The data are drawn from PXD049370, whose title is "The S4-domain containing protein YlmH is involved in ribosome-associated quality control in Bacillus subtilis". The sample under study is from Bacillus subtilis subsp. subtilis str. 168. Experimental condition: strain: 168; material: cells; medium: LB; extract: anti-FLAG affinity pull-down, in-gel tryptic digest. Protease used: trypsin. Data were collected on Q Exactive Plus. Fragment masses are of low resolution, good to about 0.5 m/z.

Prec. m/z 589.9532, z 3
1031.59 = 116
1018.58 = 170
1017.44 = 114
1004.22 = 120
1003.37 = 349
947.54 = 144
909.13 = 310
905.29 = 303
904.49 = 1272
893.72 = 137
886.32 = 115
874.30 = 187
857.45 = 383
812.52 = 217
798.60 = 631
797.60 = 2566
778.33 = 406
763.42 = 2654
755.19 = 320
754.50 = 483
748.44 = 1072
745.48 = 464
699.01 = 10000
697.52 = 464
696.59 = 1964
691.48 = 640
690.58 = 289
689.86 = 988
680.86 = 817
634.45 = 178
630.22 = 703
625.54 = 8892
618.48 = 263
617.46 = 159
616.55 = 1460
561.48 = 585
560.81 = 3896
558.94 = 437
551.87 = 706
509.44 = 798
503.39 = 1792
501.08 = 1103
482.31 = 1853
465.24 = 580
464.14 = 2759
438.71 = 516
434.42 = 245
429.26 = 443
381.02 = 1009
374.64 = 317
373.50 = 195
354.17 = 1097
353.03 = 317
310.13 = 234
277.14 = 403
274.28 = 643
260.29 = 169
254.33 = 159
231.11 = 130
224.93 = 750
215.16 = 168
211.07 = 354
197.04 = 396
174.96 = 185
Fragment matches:
m/z 274.28: y(4)++
m/z 691.48: y(6) +GS
m/z 748.44: y(7) +G
m/z 503.39: y(9)++ +EK
m/z 560.81: y(10)++ +D
m/z 625.54: y(11)++ +E
m/z 699.01: y(12)++ +F
m/z 689.86: y(12)-H2O++
m/z 354.17: b(3)-H2O
m/z 616.55: y(11)-H2O++ or y(5)-H2O
m/z 763.42: b(6) or y(13)++
Ranked matches: {"ELEFEDEKGGSWTLK": "99%"}
Formula: C79H118N18O28
Monoisotopic mass: 1766.8363 Da
Precursor mass error: +0.8 ppm
Backbone bonds with an ion: 7 of 14
Taxon: Bacillus subtilis
Order not shown by the fragments: E1-E3, E7-K8, G10-S11, W12-K15